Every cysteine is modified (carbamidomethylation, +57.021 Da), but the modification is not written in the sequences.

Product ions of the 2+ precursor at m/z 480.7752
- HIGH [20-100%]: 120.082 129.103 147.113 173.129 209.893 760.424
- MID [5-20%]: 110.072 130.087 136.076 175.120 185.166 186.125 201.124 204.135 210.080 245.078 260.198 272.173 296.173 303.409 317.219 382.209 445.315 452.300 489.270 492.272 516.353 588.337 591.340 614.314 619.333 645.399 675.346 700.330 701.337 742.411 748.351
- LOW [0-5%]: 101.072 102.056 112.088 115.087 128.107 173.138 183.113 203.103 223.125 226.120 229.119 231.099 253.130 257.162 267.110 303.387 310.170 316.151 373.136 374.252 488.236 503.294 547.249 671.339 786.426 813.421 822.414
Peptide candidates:
1) SIDEAGKLK	firm, 99%
Molecular formula: C41H73N11O15
Monoisotopic mass: 959.5288 Da
Error: +7.4 ppm
Bond coverage: 6 of 8
Protein match: Iron-sulfur cluster assembly enzyme IscU (IscU, Q9VHK6)
Protein positions: 104-112
Protein's organism: Drosophila melanogaster
Observed mass: 959.536 Da
Annotation: y1+ at 147.113, y2+ at 260.198, y4+ at 445.315, y5+ at 516.353, y6+ at 645.399, y7+ at 760.424, b2+ at 201.124, b3+ at 316.151, y1-H2O+ at 129.103, y1-NH3+ at 130.087, y7-H2O+ at 742.411, b2-H2O+ at 183.113, a2+ at 173.129, internal GK at 186.125, internal ID at 229.119, internal DE at 245.078, internal AGK at 257.162, internal DEAG at 373.136, immonium E at 102.056

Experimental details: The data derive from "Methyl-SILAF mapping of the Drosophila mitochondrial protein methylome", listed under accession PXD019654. organism=Drosophila melanogaster. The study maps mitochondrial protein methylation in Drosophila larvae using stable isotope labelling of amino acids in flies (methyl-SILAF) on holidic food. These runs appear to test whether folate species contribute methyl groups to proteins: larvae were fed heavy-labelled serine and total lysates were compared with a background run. Proteins were subjected to digestion with trypsin. MS2 fragmentation method: HCD.